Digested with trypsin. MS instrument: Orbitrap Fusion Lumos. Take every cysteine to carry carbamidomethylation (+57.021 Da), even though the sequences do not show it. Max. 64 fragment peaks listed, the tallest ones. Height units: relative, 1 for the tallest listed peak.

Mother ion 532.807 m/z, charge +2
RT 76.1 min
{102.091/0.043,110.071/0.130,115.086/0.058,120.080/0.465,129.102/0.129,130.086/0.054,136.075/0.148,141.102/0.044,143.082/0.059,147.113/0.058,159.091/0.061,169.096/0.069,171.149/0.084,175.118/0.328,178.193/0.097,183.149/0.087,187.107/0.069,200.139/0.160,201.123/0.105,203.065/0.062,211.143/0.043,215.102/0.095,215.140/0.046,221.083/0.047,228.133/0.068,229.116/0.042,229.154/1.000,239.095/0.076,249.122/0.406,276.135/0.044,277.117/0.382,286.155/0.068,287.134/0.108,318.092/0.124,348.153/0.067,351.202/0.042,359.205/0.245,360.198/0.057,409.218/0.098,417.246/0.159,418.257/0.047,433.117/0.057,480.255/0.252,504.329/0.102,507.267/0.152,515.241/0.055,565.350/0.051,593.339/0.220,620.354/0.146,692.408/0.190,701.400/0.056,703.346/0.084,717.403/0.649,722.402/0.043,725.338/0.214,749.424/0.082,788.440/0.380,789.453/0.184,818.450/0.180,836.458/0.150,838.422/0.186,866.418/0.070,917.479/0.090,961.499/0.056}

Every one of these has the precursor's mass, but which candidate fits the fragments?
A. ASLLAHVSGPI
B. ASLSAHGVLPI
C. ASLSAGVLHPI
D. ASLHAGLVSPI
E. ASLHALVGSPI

E = ASLHALVGSPI. How many b and y ions does each candidate match? 4 for A, 2 for B, 2 for C, 5 for D and 7 for E.

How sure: near certain, 99%
Peaks accounted for:
imm. H 110.071
y2-H2O 211.143
y2 229.154
b4 409.218
b5 480.255
b6 593.339
b7 692.408
b8 749.424
b9-H2O 818.450
b9 836.458